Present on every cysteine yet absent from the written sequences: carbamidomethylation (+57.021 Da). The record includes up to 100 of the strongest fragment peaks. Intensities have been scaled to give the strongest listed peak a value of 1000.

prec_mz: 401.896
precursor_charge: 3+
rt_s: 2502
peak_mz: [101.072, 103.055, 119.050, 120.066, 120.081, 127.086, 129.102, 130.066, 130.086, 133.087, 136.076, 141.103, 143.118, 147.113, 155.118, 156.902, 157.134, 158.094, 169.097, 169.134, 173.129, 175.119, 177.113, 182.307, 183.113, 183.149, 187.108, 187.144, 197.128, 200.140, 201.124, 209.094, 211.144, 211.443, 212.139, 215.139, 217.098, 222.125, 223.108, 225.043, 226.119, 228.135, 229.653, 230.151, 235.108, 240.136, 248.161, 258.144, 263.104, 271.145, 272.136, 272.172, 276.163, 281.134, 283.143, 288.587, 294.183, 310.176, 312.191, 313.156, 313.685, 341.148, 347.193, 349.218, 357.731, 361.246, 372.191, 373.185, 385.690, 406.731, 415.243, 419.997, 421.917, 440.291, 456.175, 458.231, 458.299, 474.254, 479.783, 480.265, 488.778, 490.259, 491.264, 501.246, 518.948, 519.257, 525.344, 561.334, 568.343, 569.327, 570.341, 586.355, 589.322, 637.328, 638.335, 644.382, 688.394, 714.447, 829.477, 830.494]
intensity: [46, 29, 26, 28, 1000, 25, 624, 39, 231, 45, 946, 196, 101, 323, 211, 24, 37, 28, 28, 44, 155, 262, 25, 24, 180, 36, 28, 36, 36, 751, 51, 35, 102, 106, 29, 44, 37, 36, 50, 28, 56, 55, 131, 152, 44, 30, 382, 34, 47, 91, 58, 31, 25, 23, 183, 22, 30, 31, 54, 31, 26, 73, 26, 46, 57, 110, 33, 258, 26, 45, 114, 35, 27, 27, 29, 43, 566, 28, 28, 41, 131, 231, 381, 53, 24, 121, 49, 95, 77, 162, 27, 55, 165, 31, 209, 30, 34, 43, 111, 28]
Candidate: NIFDKQPLTK
Confidence: 0.99
Other contenders: none in contention
PTMs: none
Formula: C55H90N14O16
Bonds covered: 8 of 9
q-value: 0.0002
Protein: histidine kinase (CD630_17830, Q186Z1)
Protein positions: 72-81
Organism: Clostridioides difficile
Observed mass: 1202.666 Da
Stretches of unproven order: N1-I2
Peak assignments:
- 101.07: imm. Q
- 120.08: imm. F
- 129.10: y1-H2O+
- 130.09: y1-NH3+
- 147.11: y1+
- 183.15: int. PL-CO
- 187.14: int. LT-CO
- 197.13: int. LT-H2O
- 200.14: a2+
- 211.14: int. PL
- 215.14: int. LT
- 226.12: int. QP
- 228.14: b2+
- 229.65: y4++
- 230.15: y2-H2O+
- 235.11: int. FD-CO
- 248.16: y2+
- 263.10: int. FD
- 294.18: int. PLT-H2O
- 312.19: int. PLT
- 349.22: y6-NH3++
- 357.73: y6++
- 361.25: y3+
- 372.19: int. DKQ
- 406.73: y7-NH3++
- 415.24: y7++
- 440.29: y4-H2O+
- 458.30: y4+
- 480.27: y8-NH3++
- 488.78: y8++
- 519.26: int. FDKQ
- 568.34: y5-H2O+
- 569.33: y5-NH3+
- 586.36: y5+
- 714.45: y6+
- 829.48: y7+

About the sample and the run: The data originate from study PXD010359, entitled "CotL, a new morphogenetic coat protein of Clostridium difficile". The sample comes from Clostridioides difficile 630. Sample conditions: strain: 630; material: spores; extract: total spore proteins, urea 8 M. The sample was digested using trypsin. Acquired on Q Exactive HF with HCD.